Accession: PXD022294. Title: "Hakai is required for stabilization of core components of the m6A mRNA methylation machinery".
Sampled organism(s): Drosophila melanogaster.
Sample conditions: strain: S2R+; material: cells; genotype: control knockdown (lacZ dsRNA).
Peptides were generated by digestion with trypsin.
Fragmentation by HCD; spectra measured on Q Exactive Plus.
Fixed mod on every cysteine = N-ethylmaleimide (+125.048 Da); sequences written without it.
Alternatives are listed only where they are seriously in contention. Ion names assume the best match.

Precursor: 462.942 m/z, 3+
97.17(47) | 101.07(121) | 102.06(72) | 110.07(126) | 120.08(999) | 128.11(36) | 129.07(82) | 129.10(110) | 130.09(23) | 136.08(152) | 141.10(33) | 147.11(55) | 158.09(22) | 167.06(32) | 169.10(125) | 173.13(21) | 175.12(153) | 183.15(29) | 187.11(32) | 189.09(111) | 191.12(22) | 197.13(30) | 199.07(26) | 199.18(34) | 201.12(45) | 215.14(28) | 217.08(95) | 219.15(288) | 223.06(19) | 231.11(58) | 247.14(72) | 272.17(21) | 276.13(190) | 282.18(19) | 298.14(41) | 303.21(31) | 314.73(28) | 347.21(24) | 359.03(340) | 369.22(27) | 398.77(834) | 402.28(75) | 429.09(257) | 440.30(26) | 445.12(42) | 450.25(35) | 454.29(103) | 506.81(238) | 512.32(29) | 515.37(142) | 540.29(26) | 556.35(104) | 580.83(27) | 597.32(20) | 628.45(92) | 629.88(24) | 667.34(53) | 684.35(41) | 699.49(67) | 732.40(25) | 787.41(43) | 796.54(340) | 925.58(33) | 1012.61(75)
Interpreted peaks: 175.12 (y1 +R); 303.21 (y2 +K); 402.28 (y3 +V); 515.37 (y4 +L); 628.45 (y5 +I); 314.73 (y5^2); 699.49 (y6 +A); 796.54 (y7 +P); 398.77 (y7^2); 925.58 (y8 +E); 1012.61 (y9 +S); 506.81 (y9^2); 556.35 (y10^2 +V); 629.88 (y11^2 +F); 129.07 (b2 +GA); 276.13 (b3 +F); 158.09 (y1-17); 454.29 (y8-18^2); 101.07 (a2); 141.10 (internal PA-28); 169.10 (internal PA); 187.11 (internal VS); 189.09 (internal SE-28); 199.07 (internal SE-18); 217.08 (internal SE); 219.15 (internal FV-28); 247.14 (internal FV); 282.18 (internal PAI); 298.14 (internal EPA); 102.06 (imm(E)); 120.08 (imm(F))
Candidate peptides:
* GAFVSEPAILVKR - near certain
Modifications: none
Intensity explained: 71%
Backbone bonds with an ion: 11 of 12
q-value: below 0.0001
Neutral mass: 1385.804 Da
Stretches of unproven order: G1-A2